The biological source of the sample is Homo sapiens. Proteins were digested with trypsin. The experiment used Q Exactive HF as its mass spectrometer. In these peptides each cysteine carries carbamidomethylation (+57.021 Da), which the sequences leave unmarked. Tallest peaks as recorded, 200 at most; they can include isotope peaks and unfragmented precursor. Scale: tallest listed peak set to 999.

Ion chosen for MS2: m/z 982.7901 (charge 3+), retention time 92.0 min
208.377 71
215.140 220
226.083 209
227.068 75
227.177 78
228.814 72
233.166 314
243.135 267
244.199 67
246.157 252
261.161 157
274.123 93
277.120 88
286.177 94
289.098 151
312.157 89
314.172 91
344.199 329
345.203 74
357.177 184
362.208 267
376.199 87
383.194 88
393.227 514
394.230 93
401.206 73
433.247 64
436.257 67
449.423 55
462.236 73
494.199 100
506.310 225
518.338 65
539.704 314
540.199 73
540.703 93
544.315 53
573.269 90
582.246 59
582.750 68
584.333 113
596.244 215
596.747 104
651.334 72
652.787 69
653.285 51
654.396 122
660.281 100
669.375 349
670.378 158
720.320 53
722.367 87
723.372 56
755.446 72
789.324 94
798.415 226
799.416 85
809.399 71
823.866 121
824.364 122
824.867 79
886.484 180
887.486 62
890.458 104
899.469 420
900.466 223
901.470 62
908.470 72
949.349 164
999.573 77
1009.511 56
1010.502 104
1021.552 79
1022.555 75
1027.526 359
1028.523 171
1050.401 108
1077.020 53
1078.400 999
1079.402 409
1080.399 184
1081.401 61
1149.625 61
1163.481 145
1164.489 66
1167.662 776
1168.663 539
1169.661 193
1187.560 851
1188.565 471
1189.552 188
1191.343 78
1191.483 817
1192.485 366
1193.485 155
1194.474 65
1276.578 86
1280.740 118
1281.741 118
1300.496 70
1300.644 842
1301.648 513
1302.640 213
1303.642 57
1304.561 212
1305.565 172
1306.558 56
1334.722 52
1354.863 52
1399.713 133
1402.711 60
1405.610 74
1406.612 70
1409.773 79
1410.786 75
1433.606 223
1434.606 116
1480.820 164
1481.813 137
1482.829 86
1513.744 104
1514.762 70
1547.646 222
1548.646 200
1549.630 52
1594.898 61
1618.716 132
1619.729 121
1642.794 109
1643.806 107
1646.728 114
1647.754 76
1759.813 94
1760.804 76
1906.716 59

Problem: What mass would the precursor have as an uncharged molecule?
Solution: By the relation M = (m/z − 1.00728) × 3, M is 2945.348 Da.

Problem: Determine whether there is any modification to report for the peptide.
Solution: No modification to report.

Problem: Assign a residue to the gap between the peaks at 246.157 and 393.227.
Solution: The match is phenylalanine (F): gap 147.070, residue mass 147.068.

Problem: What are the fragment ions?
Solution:
246.157  y2 +AR
393.227  y3 +F
506.310  y4 +I
669.375  y5 +Y
798.415  y6 +E
899.469  y7 +T
1027.526  y8 +Q
1187.560  y9 +C
1300.644  y10 +L
1399.713  y11 +V
1513.744  y12 +N
1642.794  y13 +E
660.281  b5
789.324  b6 +E
949.349  b7 +C
1078.400  b8 +E
539.704  b8 2+
1191.483  b9 +I
596.244  b9 2+
1304.561  b10 +L
652.787  b10 2+
1433.606  b11 +E
1547.646  b12 +N
1646.728  b13 +V
823.866  b13 2+
1759.813  b14 +L
376.199  y3-NH3
1009.511  y8-H2O
1010.502  y8-NH3
1050.401  a8
1163.481  a9
1276.578  a10
1405.610  a11
215.140  internal EI-CO
227.177  internal IL
233.166  internal IF-CO
243.135  internal EI
261.161  internal IF
274.123  internal LC
289.098  internal CQ
357.177  internal LEN
394.230  y3 isotope
596.747  b9 2+ isotope
653.285  b10 2+ isotope
670.378  y5 isotope
799.416  y6 isotope
824.364  b13 2+ isotope
824.867  b13 2+ 2nd isotope
900.466  y7 isotope
901.470  y7 2nd isotope
1028.523  y8 isotope
1079.402  b8 isotope
1080.399  b8 2nd isotope
1081.401  b8 3rd isotope
1164.489  a9 isotope
1188.565  y9 isotope
1192.485  b9 isotope
1193.485  b9 2nd isotope
1301.648  y10 isotope
1305.565  b10 isotope
1306.558  b10 2nd isotope
1406.612  a11 isotope
1434.606  b11 isotope
1548.646  b12 isotope
1643.806  y13 isotope
1760.804  b14 isotope

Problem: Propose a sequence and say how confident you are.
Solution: DLCRDECEILENVLCQTEYIFAR
Reliability: very high

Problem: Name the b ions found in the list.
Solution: b5, b6, b7, b8, b9, b10, b11, b12, b13 and b14.